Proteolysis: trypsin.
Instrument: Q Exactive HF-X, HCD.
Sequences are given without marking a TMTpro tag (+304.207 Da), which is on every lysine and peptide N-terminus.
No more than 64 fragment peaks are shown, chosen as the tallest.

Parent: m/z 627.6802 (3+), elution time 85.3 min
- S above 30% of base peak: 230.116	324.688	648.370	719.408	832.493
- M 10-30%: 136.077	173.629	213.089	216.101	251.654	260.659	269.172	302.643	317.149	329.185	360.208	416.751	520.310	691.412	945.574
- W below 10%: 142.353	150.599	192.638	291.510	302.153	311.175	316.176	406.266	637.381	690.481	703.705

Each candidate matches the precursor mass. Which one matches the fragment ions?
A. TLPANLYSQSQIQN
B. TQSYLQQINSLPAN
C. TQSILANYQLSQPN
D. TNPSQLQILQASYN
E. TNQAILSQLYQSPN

E, peptide TNQAILSQLYQSPN. Match counts for b and y ions: 1 for A, 1 for B, 2 for C, 2 for D and 8 for E.

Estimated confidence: 0.99
Peak labels: 136.08: Imm-Y, 213.09: y2-NH3+, 216.10: internal-SQ, 230.12: y2+, 311.18: internal-LSQ-H2O, 317.15: y3+, 329.19: internal-LSQ, 406.27: b1+, 520.31: b2+, 648.37: b3+, 691.41: a4+, 719.41: b4+, 832.49: b5+, 945.57: b6+